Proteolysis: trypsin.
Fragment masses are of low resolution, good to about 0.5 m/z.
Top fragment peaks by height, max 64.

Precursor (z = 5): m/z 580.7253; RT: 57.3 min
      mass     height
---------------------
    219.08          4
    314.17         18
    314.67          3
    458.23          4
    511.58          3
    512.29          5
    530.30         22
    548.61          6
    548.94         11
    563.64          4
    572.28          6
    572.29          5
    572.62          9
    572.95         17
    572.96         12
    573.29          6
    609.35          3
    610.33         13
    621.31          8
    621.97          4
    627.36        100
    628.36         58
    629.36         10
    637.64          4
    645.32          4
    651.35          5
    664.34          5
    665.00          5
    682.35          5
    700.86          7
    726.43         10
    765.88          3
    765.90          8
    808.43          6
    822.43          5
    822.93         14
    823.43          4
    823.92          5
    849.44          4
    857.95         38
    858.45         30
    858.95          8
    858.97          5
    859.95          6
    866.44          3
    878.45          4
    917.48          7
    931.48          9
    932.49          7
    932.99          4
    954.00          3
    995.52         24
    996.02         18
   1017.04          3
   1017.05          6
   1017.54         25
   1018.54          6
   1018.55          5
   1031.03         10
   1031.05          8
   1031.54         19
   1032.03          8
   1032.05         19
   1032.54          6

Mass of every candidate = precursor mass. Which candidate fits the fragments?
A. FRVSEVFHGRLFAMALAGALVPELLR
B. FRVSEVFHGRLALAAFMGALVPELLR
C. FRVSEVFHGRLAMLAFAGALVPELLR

FRVSEVFHGRLAMLAFAGALVPELLR, choice C. Per candidate, the matched b and y ions number 13 for A, 12 for B and 20 for C.

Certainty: almost certain
Fragment annotation: y5 at 627.36; b15^2 at 857.95; b18^2 at 995.52; y4 at 530.30; y5^2 at 314.17; b14^2 at 822.93; y5-17 at 610.33; b14^3 at 548.94; y6 at 726.43; b19^2 at 1031.03; b15^3 at 572.62; b16^2 at 931.48; b13^2 at 765.90; y4-18 at 512.29; y5-18 at 609.35